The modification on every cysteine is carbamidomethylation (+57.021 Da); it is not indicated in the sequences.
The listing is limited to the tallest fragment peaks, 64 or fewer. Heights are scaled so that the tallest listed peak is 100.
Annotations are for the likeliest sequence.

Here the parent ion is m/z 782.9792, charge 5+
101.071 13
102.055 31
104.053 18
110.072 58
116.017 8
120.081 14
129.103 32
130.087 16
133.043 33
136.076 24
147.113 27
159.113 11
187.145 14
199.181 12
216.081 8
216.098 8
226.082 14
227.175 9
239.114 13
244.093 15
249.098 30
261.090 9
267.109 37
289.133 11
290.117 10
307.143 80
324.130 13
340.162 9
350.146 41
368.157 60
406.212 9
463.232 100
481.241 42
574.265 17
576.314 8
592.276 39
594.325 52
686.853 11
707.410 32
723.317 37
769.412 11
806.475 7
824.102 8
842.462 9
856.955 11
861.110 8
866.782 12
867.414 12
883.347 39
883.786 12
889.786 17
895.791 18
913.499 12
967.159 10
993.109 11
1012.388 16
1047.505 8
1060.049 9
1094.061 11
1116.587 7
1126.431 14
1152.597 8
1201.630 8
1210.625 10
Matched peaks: none made
Top hit: unassigned

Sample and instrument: organism=Mus musculus. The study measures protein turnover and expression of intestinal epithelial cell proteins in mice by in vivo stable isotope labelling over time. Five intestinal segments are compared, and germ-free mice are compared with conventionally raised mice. Sample conditions: fraction: SAX fraction pH 3. Enzymatic digestion was performed using trypsin. Fragment ions were generated by HCD.